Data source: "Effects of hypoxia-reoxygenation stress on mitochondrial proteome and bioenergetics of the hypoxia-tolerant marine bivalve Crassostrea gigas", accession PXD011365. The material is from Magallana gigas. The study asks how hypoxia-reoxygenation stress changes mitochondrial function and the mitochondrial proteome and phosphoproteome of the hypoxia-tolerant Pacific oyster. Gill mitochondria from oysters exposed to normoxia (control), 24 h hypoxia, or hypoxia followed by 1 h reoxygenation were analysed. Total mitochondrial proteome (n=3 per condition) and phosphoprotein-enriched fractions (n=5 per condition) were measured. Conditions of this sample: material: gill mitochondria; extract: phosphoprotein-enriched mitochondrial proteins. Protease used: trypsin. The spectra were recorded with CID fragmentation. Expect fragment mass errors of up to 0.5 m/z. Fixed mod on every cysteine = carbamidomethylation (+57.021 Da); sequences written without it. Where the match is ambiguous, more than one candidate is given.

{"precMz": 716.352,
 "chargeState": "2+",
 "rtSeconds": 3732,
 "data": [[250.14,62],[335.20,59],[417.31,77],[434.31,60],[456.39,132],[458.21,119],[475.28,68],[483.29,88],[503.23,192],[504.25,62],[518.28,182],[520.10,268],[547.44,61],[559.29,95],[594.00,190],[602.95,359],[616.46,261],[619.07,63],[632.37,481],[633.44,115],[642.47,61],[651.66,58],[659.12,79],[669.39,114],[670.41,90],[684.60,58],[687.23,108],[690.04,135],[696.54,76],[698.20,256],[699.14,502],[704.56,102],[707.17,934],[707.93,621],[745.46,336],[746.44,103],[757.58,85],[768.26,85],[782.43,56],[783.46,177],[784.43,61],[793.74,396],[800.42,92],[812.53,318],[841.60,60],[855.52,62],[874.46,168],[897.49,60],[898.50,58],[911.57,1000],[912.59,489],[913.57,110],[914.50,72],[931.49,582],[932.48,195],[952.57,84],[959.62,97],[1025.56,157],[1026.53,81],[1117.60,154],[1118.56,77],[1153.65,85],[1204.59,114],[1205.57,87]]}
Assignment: LNSWGEINTQNR (very strong)
Molecular formula: C60H94N20O21 | Intensity explained: 43% | Cleavages seen: 8 of 11 | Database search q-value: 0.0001 | Protein match: NAD(P)H oxidase (H2O2-forming) (A0A8W8MSM9) | Residues: 504-515 | Taxon: Magallana gigas | Precursor neutral mass: 1430.689 Da
Fragment ions:
y3	417.31
b4-H2O	483.29
y4	518.28
y9(2+)	559.29
y10-H2O(2+)	594.00
y10(2+)	602.95
y5	632.37
y5 isotope	633.44
b6-H2O	669.39
b6	687.23
precursor-H2O(2+)	707.17
y6	745.46
y6 isotope	746.44
b7-H2O	782.43
b7-NH3	783.46
b7-NH3 isotope	784.43
b7	800.42
y7	874.46
b8-NH3	897.49
y8	931.49
y8 isotope	932.48
y9	1117.60
y9 isotope	1118.56
y10	1204.59
y10 isotope	1205.57